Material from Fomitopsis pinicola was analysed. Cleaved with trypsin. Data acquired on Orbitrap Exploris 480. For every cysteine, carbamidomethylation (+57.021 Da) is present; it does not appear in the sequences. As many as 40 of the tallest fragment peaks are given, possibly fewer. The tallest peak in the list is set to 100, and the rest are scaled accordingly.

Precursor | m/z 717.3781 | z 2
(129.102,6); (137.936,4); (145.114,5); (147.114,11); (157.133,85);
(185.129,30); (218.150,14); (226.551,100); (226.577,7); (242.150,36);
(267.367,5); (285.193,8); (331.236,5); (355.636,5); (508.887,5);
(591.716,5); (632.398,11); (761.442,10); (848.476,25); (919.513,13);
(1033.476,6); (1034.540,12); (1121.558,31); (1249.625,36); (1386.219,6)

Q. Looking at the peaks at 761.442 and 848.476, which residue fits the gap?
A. Gap of 87.034 observed, consistent with residue mass 87.032 for serine (S).

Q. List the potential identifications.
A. AIGASDASESTLIAK - 99%

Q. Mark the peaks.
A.
129.102 y1-H2O
147.114 y1
157.133 a2
185.129 b2
218.150 y2
242.150 b3
331.236 y3
632.398 y6
761.442 y7
848.476 y8
919.513 y9
1034.540 y10
1121.558 y11
1249.625 y13

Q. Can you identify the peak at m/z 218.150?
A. For m/z 218.150, the assignment is y2: the last 2 residues (AK), charge 1+.